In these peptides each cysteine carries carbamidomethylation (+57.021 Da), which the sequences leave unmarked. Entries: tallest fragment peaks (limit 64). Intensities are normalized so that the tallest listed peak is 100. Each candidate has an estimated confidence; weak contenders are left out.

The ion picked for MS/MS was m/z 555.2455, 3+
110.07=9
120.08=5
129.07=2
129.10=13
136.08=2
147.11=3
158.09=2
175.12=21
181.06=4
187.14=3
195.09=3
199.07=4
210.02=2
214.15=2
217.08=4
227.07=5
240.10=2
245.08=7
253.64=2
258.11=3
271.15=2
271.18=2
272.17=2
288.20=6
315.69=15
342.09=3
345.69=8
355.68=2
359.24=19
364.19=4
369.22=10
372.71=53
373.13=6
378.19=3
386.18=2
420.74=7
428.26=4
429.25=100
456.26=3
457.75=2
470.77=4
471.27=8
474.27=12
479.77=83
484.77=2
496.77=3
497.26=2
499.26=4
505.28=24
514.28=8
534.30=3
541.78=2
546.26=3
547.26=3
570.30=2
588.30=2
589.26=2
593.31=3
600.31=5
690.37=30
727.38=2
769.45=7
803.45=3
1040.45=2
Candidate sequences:
- EDDEDEQIPSHPPR (high)
Chemical formula: C68H102N20O29 | Theoretical neutral mass: 1662.7122 Da | Cleavages seen: 9 of 13 | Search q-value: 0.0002 | Taxon: Glycine max | Precursor neutral mass: 1662.715 Da | Specificity: one end was not made by the enzyme | Order taken from the database: E1-D2, D3-E4, D5-Q7
Fragment matches: H immonium (110.07); y1-NH3 (158.09); y1 (175.12); a2 (217.08); b2-H2O (227.07); b2 (245.08); y4²⁺ (253.64); y2 (272.17); b3-H2O (342.09); y6²⁺ (345.69); y3 (369.22); y8-NH3²⁺ (457.75); y10²⁺ (588.30); y5 (593.31); y6 (690.37); y7 (803.45)

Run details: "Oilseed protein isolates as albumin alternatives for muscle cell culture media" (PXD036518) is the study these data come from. The sample: organism: Glycine max; material: soybean protein isolate; extract: alkaline extraction, acid precipitation, soluble at pH 7.2, ultrafiltration 3 kDa. Proteolysis: trypsin. These are HCD spectra acquired on Orbitrap Exploris 480.